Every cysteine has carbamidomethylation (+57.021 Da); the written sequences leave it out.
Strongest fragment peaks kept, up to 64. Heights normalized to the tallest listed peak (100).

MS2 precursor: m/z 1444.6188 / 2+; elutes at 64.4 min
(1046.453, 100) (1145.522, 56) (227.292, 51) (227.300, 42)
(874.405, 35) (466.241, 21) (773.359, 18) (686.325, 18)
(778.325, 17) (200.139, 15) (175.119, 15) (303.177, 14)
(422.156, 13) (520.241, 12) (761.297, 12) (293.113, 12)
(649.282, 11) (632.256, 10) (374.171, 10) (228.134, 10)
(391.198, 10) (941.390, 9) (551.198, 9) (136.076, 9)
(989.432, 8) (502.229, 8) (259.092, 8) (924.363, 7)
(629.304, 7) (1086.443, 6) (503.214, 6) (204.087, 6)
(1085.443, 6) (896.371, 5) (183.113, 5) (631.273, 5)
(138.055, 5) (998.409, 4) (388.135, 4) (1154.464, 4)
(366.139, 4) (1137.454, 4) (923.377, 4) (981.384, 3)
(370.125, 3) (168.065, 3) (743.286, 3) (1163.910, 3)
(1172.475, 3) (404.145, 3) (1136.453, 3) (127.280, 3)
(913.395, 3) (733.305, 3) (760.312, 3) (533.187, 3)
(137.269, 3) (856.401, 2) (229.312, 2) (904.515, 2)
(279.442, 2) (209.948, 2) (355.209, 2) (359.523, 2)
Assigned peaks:
175.119 y1 +R
303.177 y2 +Q
466.241 y3 +Y
629.304 y4 +Y
686.325 y5 +G
773.359 y6 +S
874.405 y7 +T
989.432 y8 +D
1046.453 y9 +G
1145.522 y10 +V
228.134 b2 +QV
391.198 b3 +Y
520.241 b4 +E
649.282 b5 +E
778.325 b6 +E
941.390 b7 +Y
998.409 b8 +G
1085.443 b9 +S
1172.475 b10 +S
856.401 y7-H2O
374.171 b3-NH3
502.229 b4-H2O
503.214 b4-NH3
631.273 b5-H2O
632.256 b5-NH3
760.312 b6-H2O
761.297 b6-NH3
923.377 b7-H2O
924.363 b7-NH3
981.384 b8-NH3
1154.464 b10-H2O
200.139 a2
913.395 a7
259.092 internal EE
293.113 internal YE
370.125 internal EEE-H2O
388.135 internal EEE
404.145 internal YEE-H2O
422.156 internal YEE
551.198 internal YEEE
136.076 Y immonium
1086.443 b9 iso1
Putative peptide: QVYEEEYGSSLEDDVVGDTSGYYQR
Assignment confidence: confident
Error: -2.7 ppm
Intensity explained: 77%
Backbone bonds with an ion: 19 of 24
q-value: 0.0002
Protein: Annexin A5 (ANXA5, P08758)
Protein positions: 127-151
Organism: Homo sapiens
Precursor neutral mass: 2887.223 Da

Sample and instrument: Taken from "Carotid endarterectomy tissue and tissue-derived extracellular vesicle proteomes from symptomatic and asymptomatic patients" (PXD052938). The specimen is from Homo sapiens. Proteolytic enzyme: trypsin. The spectra come from Orbitrap Exploris 480, and fragmentation was by HCD.